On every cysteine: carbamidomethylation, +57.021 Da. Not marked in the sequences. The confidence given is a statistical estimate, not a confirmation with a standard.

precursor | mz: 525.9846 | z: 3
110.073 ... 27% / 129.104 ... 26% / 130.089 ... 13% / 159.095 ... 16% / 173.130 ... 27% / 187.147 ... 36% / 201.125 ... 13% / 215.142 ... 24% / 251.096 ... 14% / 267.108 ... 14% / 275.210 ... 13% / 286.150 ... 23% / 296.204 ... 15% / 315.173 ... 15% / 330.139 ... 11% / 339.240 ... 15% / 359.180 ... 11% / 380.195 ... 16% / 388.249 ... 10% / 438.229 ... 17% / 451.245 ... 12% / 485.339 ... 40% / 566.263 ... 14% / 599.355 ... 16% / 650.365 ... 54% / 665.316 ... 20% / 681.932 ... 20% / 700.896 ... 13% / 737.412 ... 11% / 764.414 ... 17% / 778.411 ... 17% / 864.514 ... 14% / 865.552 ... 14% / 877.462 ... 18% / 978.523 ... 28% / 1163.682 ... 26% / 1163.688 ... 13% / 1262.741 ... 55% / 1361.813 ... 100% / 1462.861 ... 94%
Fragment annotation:
| m/z | ion |
|---|---|
| 110.07 | imm. H |
| 187.15 | a(2)+ |
| 201.13 | int(TV) |
| 215.14 | b(2)+ |
| 267.11 | int(HE) |
| 275.21 | y(2)+ |
| 339.24 | int(PLK) |
| 380.20 | int(LHE) |
| 485.34 | y(4)+ |
| 864.51 | y(7)+ |
| 978.52 | b(9)+ |
| 1163.68 | y(10)+ |
| 1262.74 | y(11)+ |
| 1361.81 | y(12)+ |
| 1462.86 | y(13)+ |
Peptide candidates:
* ITVVDALHEIPLKK, probability 0.99
Matched intensity: 54% | Backbone bonds with an ion: 8 of 13 | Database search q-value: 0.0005 | Order taken from the database: D5-L7, H8-E9, P11-L12

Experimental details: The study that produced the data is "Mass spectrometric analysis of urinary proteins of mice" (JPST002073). The biological material was derived from Mus musculus. Sample conditions: material: urine. Peptides were generated by digestion with trypsin. The instrument in this experiment was TripleTOF 5600.